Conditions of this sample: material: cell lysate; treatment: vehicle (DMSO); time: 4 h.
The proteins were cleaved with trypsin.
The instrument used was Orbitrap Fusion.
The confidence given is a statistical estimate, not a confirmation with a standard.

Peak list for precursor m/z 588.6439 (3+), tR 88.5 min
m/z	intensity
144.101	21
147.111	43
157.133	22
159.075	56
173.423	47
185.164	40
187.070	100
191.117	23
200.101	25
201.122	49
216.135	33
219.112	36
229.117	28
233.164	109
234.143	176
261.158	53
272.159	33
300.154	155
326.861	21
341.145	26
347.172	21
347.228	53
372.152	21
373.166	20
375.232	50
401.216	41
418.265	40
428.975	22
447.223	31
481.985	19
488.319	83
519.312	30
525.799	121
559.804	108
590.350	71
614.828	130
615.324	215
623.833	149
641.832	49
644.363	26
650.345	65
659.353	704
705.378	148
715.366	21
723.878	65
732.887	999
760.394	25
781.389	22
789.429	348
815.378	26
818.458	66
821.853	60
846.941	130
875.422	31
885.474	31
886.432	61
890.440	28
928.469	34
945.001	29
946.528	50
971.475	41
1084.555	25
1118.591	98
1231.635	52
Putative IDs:
#1 ADIFAQGDKIDATAISK: 99%
PTMs: none; Explained intensity: 80%; Cleavages seen: 14 of 16; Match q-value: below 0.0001; Protein: Large ribosomal subunit protein uL3 (rplC, C0CVI6); Location: 99-115; Measured neutral mass: 1762.910 Da; Order not fixed by the main ion series: G7-K9
Peak labels: 147.111 -> y(1) | 234.143 -> y(2) | 347.228 -> y(3) | 418.265 -> y(4) | 519.312 -> y(5) | 590.350 -> y(6) | 705.378 -> y(7) | 818.458 -> y(8) | 1118.591 -> y(11) | 559.804 -> y(11)^2 | 623.833 -> y(12)^2 | 659.353 -> y(13)^2 | 732.887 -> y(14)^2 | 789.429 -> y(15)^2 | 846.941 -> y(16)^2 | 187.070 -> b(2) | 300.154 -> b(3) | 447.223 -> b(4) | 216.135 -> y(2)-H2O | 201.122 -> y(4)-NH3^2 | 401.216 -> y(8)-NH3^2 | 614.828 -> y(12)-H2O^2 | 615.324 -> y(12)-NH3^2 | 650.345 -> y(13)-H2O^2 | 723.878 -> y(14)-H2O^2 | 159.075 -> a(2) | 272.159 -> a(3) | 191.117 -> int(FA-CO) | 200.101 -> int(AQ) | 219.112 -> int(FA) | 229.117 -> int(DI) | 233.164 -> int(IF-CO) | 261.158 -> int(IF) | 347.172 -> int(FAQ) | 372.152 -> int(AQGD)